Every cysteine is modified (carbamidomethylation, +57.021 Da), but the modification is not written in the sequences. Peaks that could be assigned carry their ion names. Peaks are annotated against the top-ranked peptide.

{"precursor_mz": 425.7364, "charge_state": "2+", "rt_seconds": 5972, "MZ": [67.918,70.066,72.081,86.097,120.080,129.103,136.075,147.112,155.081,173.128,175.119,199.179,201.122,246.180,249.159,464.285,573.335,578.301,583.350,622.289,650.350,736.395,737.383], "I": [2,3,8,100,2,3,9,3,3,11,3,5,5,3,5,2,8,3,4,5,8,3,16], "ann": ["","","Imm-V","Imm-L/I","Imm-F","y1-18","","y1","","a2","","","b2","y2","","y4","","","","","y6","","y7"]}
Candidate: LSADAFVK
Conf.: confident
Modified residues: none
Chemical formula: C39H63N9O12
Monoisotopic mass: 849.4596 Da
Precursor error: -1.6 ppm
Share of listed intensity explained: 75%
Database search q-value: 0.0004
Protein: Riboflavin biosynthesis protein (ribF, Q88Q93)
Taxon: Pseudomonas putida

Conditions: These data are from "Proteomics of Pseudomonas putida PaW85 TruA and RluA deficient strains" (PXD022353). The biological material was derived from Pseudomonas putida KT2440. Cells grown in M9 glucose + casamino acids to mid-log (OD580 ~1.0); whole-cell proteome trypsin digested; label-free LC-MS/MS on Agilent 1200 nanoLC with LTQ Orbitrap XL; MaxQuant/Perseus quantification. Conditions of this sample: strain: PaW85 (KT2440 isogenic); material: whole cells; genotype: truA deletion; medium: M9 glucose + casamino acids; time: mid-log phase. Proteins were cut into peptides with trypsin. Mass spectrometer used: LTQ Orbitrap XL.